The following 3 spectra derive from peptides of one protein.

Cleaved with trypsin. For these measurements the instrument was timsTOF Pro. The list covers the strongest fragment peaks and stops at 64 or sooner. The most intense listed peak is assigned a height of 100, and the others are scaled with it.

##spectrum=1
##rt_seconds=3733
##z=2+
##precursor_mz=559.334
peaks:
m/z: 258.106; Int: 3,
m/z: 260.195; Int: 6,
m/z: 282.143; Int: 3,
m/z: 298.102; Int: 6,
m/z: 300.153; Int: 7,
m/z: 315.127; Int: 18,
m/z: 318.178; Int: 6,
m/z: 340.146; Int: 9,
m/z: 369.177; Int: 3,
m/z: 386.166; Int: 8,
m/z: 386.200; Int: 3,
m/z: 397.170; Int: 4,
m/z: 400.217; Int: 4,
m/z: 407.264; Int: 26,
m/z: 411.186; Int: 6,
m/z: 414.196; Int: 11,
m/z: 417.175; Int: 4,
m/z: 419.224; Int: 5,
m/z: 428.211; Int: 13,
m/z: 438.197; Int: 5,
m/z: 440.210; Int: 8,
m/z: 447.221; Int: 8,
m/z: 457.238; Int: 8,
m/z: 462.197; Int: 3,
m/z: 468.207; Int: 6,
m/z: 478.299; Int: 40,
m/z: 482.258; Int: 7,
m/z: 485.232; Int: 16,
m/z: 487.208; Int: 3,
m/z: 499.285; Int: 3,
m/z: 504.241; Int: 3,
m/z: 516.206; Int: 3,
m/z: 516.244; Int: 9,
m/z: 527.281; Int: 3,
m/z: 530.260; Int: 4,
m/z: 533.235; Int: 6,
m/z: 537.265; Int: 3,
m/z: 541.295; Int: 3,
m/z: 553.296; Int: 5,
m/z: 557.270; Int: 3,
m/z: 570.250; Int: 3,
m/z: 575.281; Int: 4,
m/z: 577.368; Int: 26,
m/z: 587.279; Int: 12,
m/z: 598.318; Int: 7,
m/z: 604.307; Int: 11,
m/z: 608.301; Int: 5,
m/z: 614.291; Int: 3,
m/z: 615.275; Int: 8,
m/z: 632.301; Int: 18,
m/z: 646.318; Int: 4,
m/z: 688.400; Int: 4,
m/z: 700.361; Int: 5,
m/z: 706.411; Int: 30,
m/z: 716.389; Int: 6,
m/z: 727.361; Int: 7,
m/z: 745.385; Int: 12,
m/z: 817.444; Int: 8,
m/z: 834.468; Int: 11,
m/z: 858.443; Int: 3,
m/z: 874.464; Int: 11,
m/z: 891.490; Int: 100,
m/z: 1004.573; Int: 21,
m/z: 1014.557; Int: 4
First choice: LLGQEVAFIK
Reliability: almost certain
Annotation: 258.106 is int. QE; 260.195 is y2; 282.143 is int. EVA-18; 300.153 is int. EVA; 315.127 is int. GQE; 318.178 is int. VAF; 407.264 is y3; 414.196 is int. GQEV; 428.211 is int. LGQE; 447.221 is int. EVAF; 478.299 is y4; 541.295 is b5; 577.368 is y5; 688.400 is y6-18; 706.411 is y6; 817.444 is y7-17; 834.468 is y7; 874.464 is y8-17; 891.490 is y8; 1004.573 is y9

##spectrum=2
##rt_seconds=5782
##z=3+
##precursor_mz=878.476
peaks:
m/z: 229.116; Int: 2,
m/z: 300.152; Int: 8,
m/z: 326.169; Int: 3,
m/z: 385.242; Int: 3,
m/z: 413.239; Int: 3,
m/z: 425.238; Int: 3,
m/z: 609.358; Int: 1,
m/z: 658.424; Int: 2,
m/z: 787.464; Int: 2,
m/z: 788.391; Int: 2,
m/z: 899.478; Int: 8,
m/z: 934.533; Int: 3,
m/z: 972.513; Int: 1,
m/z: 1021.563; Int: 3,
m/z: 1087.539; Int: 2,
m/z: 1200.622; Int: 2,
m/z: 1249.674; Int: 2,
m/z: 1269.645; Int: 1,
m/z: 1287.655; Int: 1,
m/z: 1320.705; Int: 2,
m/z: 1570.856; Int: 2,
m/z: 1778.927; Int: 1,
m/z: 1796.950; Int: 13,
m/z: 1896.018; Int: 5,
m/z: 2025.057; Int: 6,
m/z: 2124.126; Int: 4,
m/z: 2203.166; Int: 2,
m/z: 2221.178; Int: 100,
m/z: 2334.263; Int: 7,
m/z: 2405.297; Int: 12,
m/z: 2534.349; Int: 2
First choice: VEALPVEVPEHIADLSFETLAVVR
Reliability: almost certain
Annotation: 229.116 is b2; 300.152 is b3; 326.169 is int. PVE; 385.242 is a4; 413.239 is b4; 425.238 is int. PVEV; 609.358 is b6; 658.424 is y6; 787.464 is y7; 1021.563 is y9; 1200.622 is b11; 1249.674 is y11; 1320.705 is y12; 1570.856 is y14; 1778.927 is y16-18; 1796.950 is y16; 1896.018 is y17; 2025.057 is y18; 2124.126 is y19; 2203.166 is y20-18; 2221.178 is y20; 2334.263 is y21; 2405.297 is y22; 2534.349 is y23

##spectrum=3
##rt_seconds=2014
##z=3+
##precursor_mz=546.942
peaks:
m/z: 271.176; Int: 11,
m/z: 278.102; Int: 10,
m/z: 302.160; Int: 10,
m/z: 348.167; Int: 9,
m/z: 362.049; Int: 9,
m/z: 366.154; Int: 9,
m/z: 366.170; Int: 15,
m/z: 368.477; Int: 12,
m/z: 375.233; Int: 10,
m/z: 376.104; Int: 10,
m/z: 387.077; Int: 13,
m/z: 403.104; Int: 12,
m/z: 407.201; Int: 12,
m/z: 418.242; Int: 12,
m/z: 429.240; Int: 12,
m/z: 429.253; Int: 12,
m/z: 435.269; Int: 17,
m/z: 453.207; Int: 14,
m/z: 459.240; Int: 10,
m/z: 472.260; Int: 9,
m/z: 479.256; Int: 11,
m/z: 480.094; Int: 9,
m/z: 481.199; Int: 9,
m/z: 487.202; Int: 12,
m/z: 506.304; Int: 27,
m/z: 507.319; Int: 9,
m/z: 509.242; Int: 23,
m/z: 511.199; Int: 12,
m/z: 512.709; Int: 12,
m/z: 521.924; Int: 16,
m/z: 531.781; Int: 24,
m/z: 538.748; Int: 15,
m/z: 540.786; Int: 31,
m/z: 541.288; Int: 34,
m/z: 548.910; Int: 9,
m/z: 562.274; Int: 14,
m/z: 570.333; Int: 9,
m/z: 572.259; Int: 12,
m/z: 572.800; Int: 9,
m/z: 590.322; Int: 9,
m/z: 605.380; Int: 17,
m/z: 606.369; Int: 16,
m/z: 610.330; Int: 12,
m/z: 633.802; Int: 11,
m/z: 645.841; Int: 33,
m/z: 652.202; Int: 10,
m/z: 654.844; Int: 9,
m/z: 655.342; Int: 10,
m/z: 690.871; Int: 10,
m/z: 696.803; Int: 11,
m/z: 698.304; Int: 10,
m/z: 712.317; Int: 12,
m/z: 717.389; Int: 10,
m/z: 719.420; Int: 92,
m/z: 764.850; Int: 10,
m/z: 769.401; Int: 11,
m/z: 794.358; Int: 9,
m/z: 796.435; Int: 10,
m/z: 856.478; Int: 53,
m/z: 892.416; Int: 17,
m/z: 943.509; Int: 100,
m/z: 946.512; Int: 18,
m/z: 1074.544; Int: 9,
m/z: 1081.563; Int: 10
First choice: GC(+57.02)IEVHSHNVAFIR
Reliability: almost certain
Annotation: 271.176 is y2-17; 418.242 is y3-17; 435.269 is y3; 453.207 is int. EVHS; 472.260 is y8^2; 506.304 is y4; 531.781 is y9-18^2; 540.786 is y9^2; 541.288 is y9^2 M+1; 590.322 is y10^2; 605.380 is y5; 645.841 is y11-18^2; 654.844 is y11^2; 655.342 is y11^2 M+1; 719.420 is y6; 856.478 is y7; 943.509 is y8

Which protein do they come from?
Vitellogenin (LOC113039914, A0A6P6J2U4, Carassius auratus).

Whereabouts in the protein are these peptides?
LLGQEVAFIK (733-742), VEALPVEVPEHIADLSFETLAVVR (897-920), GCIEVHSHNVAFIR (981-994).

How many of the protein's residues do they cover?
Sequence coverage is 4% (48 of 1355 residues).